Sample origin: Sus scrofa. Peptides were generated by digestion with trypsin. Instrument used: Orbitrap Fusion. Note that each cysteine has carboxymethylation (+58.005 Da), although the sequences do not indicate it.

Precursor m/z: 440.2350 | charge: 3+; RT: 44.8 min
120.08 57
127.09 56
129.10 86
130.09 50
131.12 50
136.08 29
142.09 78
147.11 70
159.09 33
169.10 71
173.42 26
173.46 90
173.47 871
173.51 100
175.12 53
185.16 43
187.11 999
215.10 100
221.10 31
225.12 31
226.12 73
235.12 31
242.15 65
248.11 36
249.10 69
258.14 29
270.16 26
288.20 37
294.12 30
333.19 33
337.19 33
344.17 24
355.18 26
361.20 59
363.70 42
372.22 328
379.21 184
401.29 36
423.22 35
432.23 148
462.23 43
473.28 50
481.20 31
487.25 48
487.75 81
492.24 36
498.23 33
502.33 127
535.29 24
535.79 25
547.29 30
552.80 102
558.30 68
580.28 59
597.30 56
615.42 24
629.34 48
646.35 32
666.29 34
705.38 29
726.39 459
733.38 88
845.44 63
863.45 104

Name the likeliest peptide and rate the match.
DVLQHPAWPQK, 99%

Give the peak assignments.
{"y1-H2O": 129.10, "y1-NH3": 130.09, "y1": 147.11, "imm W": 159.09, "internal PA": 169.10, "a2": 187.11, "b2": 215.10, "internal PQ": 226.12, "internal HP": 235.12, "internal LQ": 242.15, "y2-NH3": 258.14, "y6^2": 363.70, "y3": 372.22, "internal LQH": 379.21, "y7^2": 432.23, "y8-NH3^2": 487.75, "internal HPAW": 492.24, "y9^2": 552.80, "y4": 558.30, "y5": 629.34, "y6": 726.39, "y7": 863.45}

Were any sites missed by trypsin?
None.

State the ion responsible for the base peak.
m/z 187.11 = a2; the first 2 residues (DV), charge 1+, minus CO.

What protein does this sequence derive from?
Collagen alpha-1(XVIII) chain (COL18A1, A0A286ZIL9), residues 1678 to 1688; number of other genes with the same peptide: 13.

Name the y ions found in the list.
y1, y3, y4, y5, y6, y7 and y9.